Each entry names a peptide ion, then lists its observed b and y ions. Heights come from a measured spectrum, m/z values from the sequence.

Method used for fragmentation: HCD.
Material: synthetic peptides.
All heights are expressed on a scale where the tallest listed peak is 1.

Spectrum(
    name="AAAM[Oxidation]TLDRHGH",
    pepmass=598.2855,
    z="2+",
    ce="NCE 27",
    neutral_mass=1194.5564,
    Mz=[156.08, 213.10, 214.12, 491.73, 506.26, 520.75, 527.25, 562.77, 575.29, 621.29, 734.37, 835.42, 983.47, 1040.49],
    intensity=[0.600, 0.600, 0.200, 0.400, 0.400, 0.200, 1.000, 0.200, 0.200, 0.400, 0.200, 0.400, 0.400, 0.400],
    ion=["y1", "y2", "b3", "y8^2", "y4", "b10^2", "y9^2", "y10^2", "b6", "y5", "y6", "y7", "b9", "b10"]
)

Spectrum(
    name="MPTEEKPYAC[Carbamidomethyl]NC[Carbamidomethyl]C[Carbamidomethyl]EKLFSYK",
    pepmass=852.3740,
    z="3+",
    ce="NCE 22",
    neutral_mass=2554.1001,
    Mz=[147.11, 229.10, 310.18, 330.15, 397.21, 459.19, 544.28, 588.23, 657.36, 674.80, 716.33, 785.46, 790.34, 885.83, 914.50, 920.40, 984.44, 1006.42, 1048.97, 1074.53, 1079.96, 1113.49, 1164.01, 1212.54],
    intensity=[0.220, 0.169, 0.119, 0.136, 0.136, 0.169, 0.119, 0.254, 0.102, 0.102, 0.475, 0.119, 0.102, 0.136, 0.136, 1.000, 0.339, 0.119, 0.305, 0.085, 0.085, 0.288, 0.577, 0.407],
    ion=["y1", "b2", "y2", "b3", "y3", "b4", "y4", "b5", "y5", "y10^2", "b6", "y6", "y12^2", "b14^2", "y7", "y14^2", "y15^2", "b16^2", "y16^2", "y8", "b17^2", "y17^2", "y18^2", "y19^2"]
)

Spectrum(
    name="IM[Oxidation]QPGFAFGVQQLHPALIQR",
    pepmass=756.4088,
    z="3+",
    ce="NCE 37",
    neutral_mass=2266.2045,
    Mz=[175.12, 261.13, 303.18, 349.22, 389.19, 416.26, 417.75, 529.35, 600.38, 602.35, 651.89, 680.40, 697.44, 753.93, 789.45, 834.49, 891.49, 940.02, 947.58, 1075.64, 1203.70, 1302.76, 1359.79, 1506.85, 1577.89, 1781.98],
    intensity=[0.130, 0.370, 0.070, 0.010, 0.090, 0.080, 0.020, 0.050, 0.060, 0.020, 0.020, 0.110, 1.000, 0.060, 0.040, 0.420, 0.010, 0.050, 0.160, 0.140, 0.180, 0.040, 0.150, 0.070, 0.030, 0.010],
    ion=["y1", "b2", "y2", "y6^2", "b3", "y3", "y7^2", "y4", "y5", "y10^2", "y11^2", "y12^2", "y6", "y13^2", "y14^2", "y7", "y16^2", "y17^2", "y8", "y9", "y10", "y11", "y12", "y13", "y14", "y16"]
)

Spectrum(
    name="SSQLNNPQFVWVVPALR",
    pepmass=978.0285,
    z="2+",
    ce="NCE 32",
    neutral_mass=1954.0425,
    Mz=[175.12, 288.20, 303.13, 359.24, 416.21, 456.29, 530.26, 555.36, 644.30, 654.43, 656.38, 713.40, 741.35, 840.51, 869.41, 939.58, 1086.65, 1214.70, 1301.63, 1311.76, 1425.80, 1539.84],
    intensity=[0.150, 0.040, 0.110, 0.030, 0.060, 0.960, 0.070, 0.340, 0.060, 0.210, 0.040, 0.030, 0.030, 0.510, 0.030, 0.250, 0.210, 0.100, 0.030, 1.000, 0.170, 0.180],
    ion=["y1", "y2", "b3", "y3", "b4", "y4", "b5", "y5", "b6", "y6", "y11^2", "y12^2", "b7", "y7", "b8", "y8", "y9", "y10", "b11", "y11", "y12", "y13"]
)

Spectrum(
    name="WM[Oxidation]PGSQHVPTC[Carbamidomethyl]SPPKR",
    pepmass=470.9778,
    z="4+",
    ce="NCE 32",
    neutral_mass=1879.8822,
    Mz=[175.12, 249.16, 292.68, 334.12, 372.69, 393.54, 400.27, 420.68, 423.22, 471.74, 497.32, 516.60, 521.28, 584.35, 589.81, 697.35, 703.29, 725.86, 744.38, 774.39, 845.43, 942.48],
    intensity=[0.240, 0.150, 0.040, 0.210, 0.080, 0.030, 0.230, 0.040, 0.080, 1.000, 0.580, 0.290, 0.110, 0.360, 0.030, 0.030, 0.060, 0.080, 0.480, 0.030, 0.280, 0.660],
    ion=["y1", "y4^2", "y5^2", "b2", "y6^2", "y10^3", "y3", "b7^2", "y7^2", "y8^2", "y4", "y14^3", "y9^2", "y5", "y10^2", "y12^2", "b6", "y13^2", "y6", "y14^2", "y7", "y8"]
)

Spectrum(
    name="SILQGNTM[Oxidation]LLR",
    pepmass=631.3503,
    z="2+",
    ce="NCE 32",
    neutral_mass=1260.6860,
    Mz=[175.12, 201.12, 288.20, 314.21, 382.21, 401.29, 442.27, 474.75, 531.29, 548.32, 613.33, 649.37, 763.41, 820.43, 948.49, 1061.58],
    intensity=[0.200, 0.920, 0.120, 0.160, 0.010, 0.100, 0.030, 0.120, 0.140, 0.100, 0.020, 0.120, 0.120, 1.000, 0.600, 0.380],
    ion=["y1", "b2", "y2", "b3", "y6^2", "y3", "b4", "y8^2", "y9^2", "y4", "b6", "y5", "y6", "y7", "y8", "y9"]
)

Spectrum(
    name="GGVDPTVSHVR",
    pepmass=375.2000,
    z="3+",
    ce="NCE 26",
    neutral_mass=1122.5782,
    Mz=[115.05, 175.12, 206.13, 214.12, 249.64, 274.19, 299.18, 329.15, 349.70, 398.23, 411.25, 455.74, 498.28, 597.35, 698.39, 795.45],
    intensity=[0.090, 0.090, 0.020, 0.130, 0.040, 0.060, 0.040, 0.050, 0.120, 1.000, 0.120, 0.270, 0.640, 0.500, 0.520, 0.070],
    ion=["b2", "y1", "y3^2", "b3", "y4^2", "y2", "y5^2", "b4", "y6^2", "y7^2", "y3", "y8^2", "y4", "y5", "y6", "y7"]
)

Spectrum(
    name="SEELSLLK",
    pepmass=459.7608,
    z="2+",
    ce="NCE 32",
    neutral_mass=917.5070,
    Mz=[147.11, 217.08, 260.20, 346.12, 373.28, 573.40, 702.44, 831.48],
    intensity=[0.460, 1.000, 0.430, 0.200, 0.170, 0.440, 0.980, 0.110],
    ion=["y1", "b2", "y2", "b3", "y3", "y5", "y6", "y7"]
)

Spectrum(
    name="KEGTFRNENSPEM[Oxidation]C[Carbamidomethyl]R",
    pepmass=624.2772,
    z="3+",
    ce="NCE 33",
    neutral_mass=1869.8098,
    Mz=[175.12, 258.14, 335.15, 354.64, 398.16, 417.22, 481.74, 482.18, 538.76, 582.28, 611.23, 654.77, 695.32, 708.28, 728.31, 778.83, 795.31, 807.34, 871.86, 909.36, 1076.51, 1163.54],
    intensity=[0.075, 0.075, 0.038, 0.188, 0.025, 0.025, 0.050, 0.062, 0.050, 0.100, 0.050, 0.025, 0.025, 0.238, 0.075, 0.050, 0.062, 0.975, 1.000, 0.050, 0.025, 0.012],
    ion=["y1", "b2", "y2", "y5^2", "y6^2", "b7^2", "b8^2", "y3", "b9^2", "b10^2", "y4", "y10^2", "b12^2", "y5", "y11^2", "y12^2", "y6", "y13^2", "y14^2", "y7", "b9", "b10"]
)

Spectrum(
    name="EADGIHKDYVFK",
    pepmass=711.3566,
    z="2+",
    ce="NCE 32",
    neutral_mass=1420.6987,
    Mz=[147.11, 201.09, 294.18, 316.11, 373.14, 393.25, 468.75, 486.22, 515.24, 525.29, 553.80, 556.31, 564.77, 611.32, 623.28, 638.30, 646.84, 671.34, 751.37, 799.43, 866.40, 936.49, 1029.46, 1049.58, 1106.60, 1128.53, 1221.63, 1275.60],
    intensity=[0.610, 0.060, 1.000, 0.040, 0.150, 0.080, 0.360, 0.050, 0.030, 0.040, 0.390, 0.240, 0.040, 0.180, 0.220, 0.030, 0.100, 0.230, 0.090, 0.320, 0.160, 0.590, 0.220, 0.030, 0.060, 0.280, 0.090, 0.120],
    ion=["y1", "b2", "y2", "b3", "b4", "y3", "y7^2", "b5", "b9^2", "y8^2", "y9^2", "y4", "b10^2", "y10^2", "b6", "b11^2", "y11^2", "y5", "b7", "y6", "b8", "y7", "b9", "y8", "y9", "b10", "y10", "b11"]
)

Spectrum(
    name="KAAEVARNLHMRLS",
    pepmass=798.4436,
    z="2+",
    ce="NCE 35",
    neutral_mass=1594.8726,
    Mz=[110.07, 506.28, 545.81, 598.84, 611.33, 643.33, 689.38, 698.88, 726.43, 745.92, 870.46, 953.55, 1090.61],
    intensity=[0.333, 0.167, 0.333, 0.667, 0.333, 0.333, 1.000, 0.167, 0.167, 0.333, 0.333, 0.167, 0.167],
    ion=["imm. H", "y4", "b10^2", "y10^2", "b11^2", "y5", "b12^2", "y12^2", "b7", "b13^2", "y7", "b9", "b10"]
)

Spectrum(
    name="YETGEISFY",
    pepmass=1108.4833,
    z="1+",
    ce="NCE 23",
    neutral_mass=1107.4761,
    Mz=[293.11, 329.15, 394.16, 416.18, 451.18, 529.27, 580.22, 658.31, 693.31, 715.33, 780.34, 816.38, 927.41, 945.42],
    intensity=[0.090, 0.070, 0.090, 0.050, 0.040, 0.140, 0.630, 0.040, 1.000, 0.070, 0.500, 0.300, 0.570, 0.020],
    ion=["b2", "y2", "b3", "y3", "b4", "y4", "b5", "y5", "b6", "y6", "b7", "y7", "b8", "y8"]
)